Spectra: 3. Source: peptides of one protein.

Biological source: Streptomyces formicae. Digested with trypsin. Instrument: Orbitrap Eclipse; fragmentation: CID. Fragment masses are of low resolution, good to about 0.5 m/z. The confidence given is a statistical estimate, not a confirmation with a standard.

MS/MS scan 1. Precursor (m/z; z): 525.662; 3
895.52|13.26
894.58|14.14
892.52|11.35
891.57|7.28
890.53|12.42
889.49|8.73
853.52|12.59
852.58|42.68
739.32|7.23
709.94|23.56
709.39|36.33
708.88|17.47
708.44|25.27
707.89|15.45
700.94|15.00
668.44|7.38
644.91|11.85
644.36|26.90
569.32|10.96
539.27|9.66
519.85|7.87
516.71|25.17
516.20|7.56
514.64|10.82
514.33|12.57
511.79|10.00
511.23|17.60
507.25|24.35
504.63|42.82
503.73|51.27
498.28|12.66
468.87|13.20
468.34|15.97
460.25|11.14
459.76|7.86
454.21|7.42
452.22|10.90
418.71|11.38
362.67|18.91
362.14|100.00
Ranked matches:
  (tmtpro)-RFDLAVAPLLR [very high, 99%]
Annotation: 498.28 y4, 569.32 y5 +A, 668.44 y6 +V, 739.32 y7 +A, 852.58 y8 +L, 362.14 b3++ +(tmtpro)-RFD, 454.21 b5++ +LA, 503.73 b6++ +V, 539.27 b7++ +A, 644.36 b9++ +PL, 700.94 b10++ +L, 519.85 precursor-H2O+++, 853.52 y8 isotope

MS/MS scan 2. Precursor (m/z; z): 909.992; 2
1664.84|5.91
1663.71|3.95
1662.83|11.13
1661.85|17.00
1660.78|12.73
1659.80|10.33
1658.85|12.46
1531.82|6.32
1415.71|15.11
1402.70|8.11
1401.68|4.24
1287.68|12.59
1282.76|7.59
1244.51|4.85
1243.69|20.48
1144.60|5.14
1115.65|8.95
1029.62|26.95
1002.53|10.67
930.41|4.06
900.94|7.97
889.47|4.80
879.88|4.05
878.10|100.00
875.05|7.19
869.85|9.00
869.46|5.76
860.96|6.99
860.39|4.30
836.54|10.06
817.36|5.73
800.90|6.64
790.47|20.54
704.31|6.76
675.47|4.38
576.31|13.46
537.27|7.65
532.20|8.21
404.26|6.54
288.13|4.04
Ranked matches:
  (tmtpro)-VGDVDVLLGDDELR [very high, 99%]
Annotation: 288.13 y2 +LR, 532.20 y4 +DE, 704.31 y6 +GD, 817.36 y7 +L, 930.41 y8 +L, 1029.62 y9 +V, 1144.60 y10 +D, 1243.69 y11 +V, 1415.71 y13 +GD, 404.26 b1 +(tmtpro)-V, 576.31 b3 +GD, 675.47 b4 +V, 790.47 b5 +D, 889.47 b6 +V, 1002.53 b7 +L, 1115.65 b8 +L, 1287.68 b10 +GD, 1402.70 b11 +D, 1531.82 b12 +E, 900.94 precursor-H2O++, 1244.51 y11 isotope

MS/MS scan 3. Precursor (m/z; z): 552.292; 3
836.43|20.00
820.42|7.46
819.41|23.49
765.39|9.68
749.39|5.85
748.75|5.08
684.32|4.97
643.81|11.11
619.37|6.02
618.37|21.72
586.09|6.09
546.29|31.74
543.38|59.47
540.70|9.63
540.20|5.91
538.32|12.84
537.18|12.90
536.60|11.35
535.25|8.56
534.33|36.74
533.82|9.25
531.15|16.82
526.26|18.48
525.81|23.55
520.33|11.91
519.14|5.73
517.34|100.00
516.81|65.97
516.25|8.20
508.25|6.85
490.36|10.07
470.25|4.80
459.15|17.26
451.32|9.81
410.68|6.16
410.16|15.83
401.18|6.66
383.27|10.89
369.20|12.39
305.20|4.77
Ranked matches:
  (tmtpro)-NAAGFAPDHTPPR [very high, 99%]
Annotation: 369.20 y3 +PPR, 470.25 y4 +T, 819.41 y7 +PDH, 410.16 y7++, 519.14 y9++ +FA, 490.36 b2 +(tmtpro)-NA, 618.37 b4 +AG, 765.39 b5 +F, 836.43 b6 +A, 643.81 b10++, 401.18 y7-H2O++, 543.38 b3-H2O, 546.29 precursor-H2O+++, 619.37 b4 isotope, 820.42 y7 isotope

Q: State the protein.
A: Siderophore biosynthesis non-ribosomal peptide synthetase modules, Bacillibactin synthetase component F (KY5_7451, A0A291QL86).